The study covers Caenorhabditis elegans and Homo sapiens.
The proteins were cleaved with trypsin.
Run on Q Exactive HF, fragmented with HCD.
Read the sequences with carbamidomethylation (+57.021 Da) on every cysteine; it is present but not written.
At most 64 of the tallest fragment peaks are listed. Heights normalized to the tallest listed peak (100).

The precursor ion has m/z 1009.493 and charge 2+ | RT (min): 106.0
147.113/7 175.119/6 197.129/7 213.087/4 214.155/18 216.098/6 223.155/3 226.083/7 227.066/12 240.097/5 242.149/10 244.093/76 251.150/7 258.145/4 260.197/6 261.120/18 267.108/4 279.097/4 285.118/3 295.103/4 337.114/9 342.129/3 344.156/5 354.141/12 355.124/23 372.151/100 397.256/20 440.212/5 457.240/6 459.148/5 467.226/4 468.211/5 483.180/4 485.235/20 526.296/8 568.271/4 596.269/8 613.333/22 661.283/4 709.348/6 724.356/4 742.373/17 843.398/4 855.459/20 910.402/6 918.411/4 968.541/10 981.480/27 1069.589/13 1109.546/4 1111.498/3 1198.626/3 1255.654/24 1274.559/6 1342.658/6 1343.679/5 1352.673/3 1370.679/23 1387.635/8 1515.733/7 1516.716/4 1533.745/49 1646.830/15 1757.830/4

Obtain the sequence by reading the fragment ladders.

The precursor, m/z 1009.493 with charge state 2+, has neutral mass 2016.971 Da.

We read the y series from the C-terminus, starting from water plus a proton (19.018):
y1 147.113: +128.095 = K
y2 260.197: +113.084 = L/I
y3 397.256: +137.059 = H
y4 526.296: +129.040 = E
y5 613.333: +87.037 = S
y6 742.373: +129.040 = E
y7 855.459: +113.086 = L/I
y8 968.541: +113.082 = L/I
y9 1069.589: +101.048 = T
y10 1198.626: +129.037 = E
y11 1255.654: +57.028 = G
y12 1370.679: +115.025 = D
y13 1533.745: +163.066 = Y
y14 1646.830: +113.085 = L/I
From the end of the y ladder to the whole peptide (MH+): 371.15 = an unread stretch

b fragments, read from the N-terminus, starting with one proton (1.007):
b2 244.093: +243.086 = possibly D + Q, or E + N, or G + W (order not shown)
b3 372.151: +128.058 = Q
b4 485.235: +113.084 = L/I

Putting the steps together: <gap 243.086>QLYDGETLLESEHLK. This is not a full sequence. L stands for leucine or isoleucine, which have the same mass.

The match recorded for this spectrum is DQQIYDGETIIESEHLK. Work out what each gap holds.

243.086 = DQ (calculated 243.086)
The whole peptide comes to 2016.964 Da, against 2016.971 measured.

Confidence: confident
Peak identities:
372.151	b(3)
244.093	b(2)
1533.745	y(13)
1255.654	y(11)
1370.679	y(12)
355.124	b(3)-NH3
613.333	y(5)
485.235	b(4)
397.256	y(3)
855.459	y(7)
214.155	internal QI-CO
742.373	y(6)
1646.830	y(14)
1069.589	y(9)
227.066	b(2)-NH3
354.141	b(3)-H2O
968.541	y(8)
242.149	internal QI
1387.635	b(12)-H2O
526.296	y(4)
251.150	internal HL
147.113	y(1)
226.083	b(2)-H2O
1515.733	y(13)-H2O
216.098	a(2)
457.240	a(4)
260.197	y(2)
344.156	a(3)
468.211	b(4)-NH3
1516.716	y(13)-NH3
483.180	internal ESEH
724.356	y(6)-H2O
467.226	b(4)-H2O
279.097	internal YD
267.108	internal EH
1198.626	y(10)
1352.673	y(12)-H2O
223.155	internal HL-CO